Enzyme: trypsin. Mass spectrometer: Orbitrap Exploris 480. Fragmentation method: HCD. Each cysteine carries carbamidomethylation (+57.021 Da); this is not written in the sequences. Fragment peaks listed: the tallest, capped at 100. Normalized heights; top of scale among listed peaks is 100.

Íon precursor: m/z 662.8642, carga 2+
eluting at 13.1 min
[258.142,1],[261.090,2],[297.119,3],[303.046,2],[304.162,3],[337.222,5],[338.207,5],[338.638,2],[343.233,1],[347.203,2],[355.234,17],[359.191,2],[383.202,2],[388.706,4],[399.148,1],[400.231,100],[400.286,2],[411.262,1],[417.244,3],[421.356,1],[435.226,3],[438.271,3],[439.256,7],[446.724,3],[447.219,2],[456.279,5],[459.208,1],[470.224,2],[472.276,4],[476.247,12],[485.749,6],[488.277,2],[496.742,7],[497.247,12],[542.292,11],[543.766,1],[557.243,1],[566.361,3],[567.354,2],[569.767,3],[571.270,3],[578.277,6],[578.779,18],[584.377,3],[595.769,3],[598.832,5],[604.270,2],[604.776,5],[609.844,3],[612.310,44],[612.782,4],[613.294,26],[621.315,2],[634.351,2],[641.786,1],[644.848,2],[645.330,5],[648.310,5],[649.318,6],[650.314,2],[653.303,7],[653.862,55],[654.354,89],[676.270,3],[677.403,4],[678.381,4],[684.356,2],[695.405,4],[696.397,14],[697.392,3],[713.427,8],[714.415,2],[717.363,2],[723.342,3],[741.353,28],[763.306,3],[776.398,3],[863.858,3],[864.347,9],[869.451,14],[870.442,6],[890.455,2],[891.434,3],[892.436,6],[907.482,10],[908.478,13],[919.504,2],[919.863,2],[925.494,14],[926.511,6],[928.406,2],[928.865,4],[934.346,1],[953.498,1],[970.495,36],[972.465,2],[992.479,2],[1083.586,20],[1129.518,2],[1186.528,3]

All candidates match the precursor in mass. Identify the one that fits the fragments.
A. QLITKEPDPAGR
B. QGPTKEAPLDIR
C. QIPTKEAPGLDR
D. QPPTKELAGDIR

QLITKEPDPAGR, option A.

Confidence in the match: 99%
Fragment matches:
- y4+, 400.231
- p-NH3++, 654.354
- p-H2O++, 653.862
- y6+, 612.310
- y9+, 970.495
- y7+, 741.353
- y10+, 1083.586
- b3+, 355.234
- b8+, 925.494
- b6-NH3+, 696.397
- y8+, 869.451
- b8-NH3+, 908.478
- y5-H2O+, 497.247
- y10++, 542.292
- b8-H2O+, 907.482
- b6+, 713.427
- b4-NH3+, 439.256
- y9++, 485.749
- b3-NH3+, 338.207
- y11++, 598.832
- b4+, 456.279
- b3-H2O+, 337.222
- int. ITKE, 472.276
- b6-H2O+, 695.405
- b5-H2O+, 566.361
- y8++, 435.226
- y7-H2O+, 723.342
- b5+, 584.377
- b4-H2O+, 438.271
- b5-NH3+, 567.354
- int. TKE, 359.191
- y4-NH3+, 383.202
- int. KEPD, 470.224
- int. ITK, 343.233